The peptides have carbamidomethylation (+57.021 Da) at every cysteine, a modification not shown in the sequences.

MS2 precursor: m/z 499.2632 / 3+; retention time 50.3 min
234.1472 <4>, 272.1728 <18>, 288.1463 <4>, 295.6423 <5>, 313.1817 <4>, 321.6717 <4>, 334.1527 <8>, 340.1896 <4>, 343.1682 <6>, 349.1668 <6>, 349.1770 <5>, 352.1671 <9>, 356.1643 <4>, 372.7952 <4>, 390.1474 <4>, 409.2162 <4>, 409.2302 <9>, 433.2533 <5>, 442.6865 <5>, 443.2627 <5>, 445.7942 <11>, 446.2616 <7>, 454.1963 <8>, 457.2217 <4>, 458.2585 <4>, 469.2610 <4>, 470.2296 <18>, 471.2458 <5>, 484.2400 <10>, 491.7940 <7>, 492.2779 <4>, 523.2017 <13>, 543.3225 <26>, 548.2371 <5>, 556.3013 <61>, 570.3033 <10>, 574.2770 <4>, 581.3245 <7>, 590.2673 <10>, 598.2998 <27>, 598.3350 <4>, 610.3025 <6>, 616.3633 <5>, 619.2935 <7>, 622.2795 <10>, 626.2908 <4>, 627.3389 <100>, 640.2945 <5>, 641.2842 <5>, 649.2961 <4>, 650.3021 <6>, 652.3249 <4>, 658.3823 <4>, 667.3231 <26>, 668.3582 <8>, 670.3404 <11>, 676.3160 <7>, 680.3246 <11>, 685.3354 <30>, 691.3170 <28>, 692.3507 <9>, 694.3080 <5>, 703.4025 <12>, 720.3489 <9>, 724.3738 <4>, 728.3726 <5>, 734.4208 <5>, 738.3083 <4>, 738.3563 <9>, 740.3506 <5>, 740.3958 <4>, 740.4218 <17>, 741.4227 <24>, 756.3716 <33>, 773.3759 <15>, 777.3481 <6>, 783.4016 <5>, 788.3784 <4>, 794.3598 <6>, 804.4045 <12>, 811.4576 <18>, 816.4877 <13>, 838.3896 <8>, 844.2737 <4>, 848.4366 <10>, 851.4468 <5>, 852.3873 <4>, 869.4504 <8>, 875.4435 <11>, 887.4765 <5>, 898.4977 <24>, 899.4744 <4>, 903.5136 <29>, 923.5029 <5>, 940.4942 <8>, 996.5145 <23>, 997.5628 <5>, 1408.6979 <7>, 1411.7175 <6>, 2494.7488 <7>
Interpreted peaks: y2 272.1728, b3-18 334.1527, b6^2 343.1682, b3 352.1671, y3 409.2302, IAFH internal 469.2610, y4 556.3013, a5 570.3033, b5 598.2998, y5 627.3389, b6-18 667.3231, b6 685.3354, a7 728.3726, b7-18 738.3563, y6 740.4218, b7 756.3716, y7 811.4576, b8-18 851.4468, b8 869.4504, y8 898.4977, b9 940.4942, y9 997.5628
Proposed peptide: HVDFVSAIAFHPR
Match probability: 99%
Modified residues: none; Formula: C70H102N20O17; Precursor mass error: -3.6 ppm; Matched intensity: 42%; Bonds covered: 9 of 12; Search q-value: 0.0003; Precursor neutral mass: 1494.768 Da; Stretches of unproven order: H1-D3, P12-R13

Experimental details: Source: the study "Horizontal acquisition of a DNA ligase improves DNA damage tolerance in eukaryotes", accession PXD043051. The sample was taken from Adineta vaga. Experimental condition: material: whole animal soluble protein extract. The proteins underwent trypsin digestion. The measurements were made on timsTOF Pro.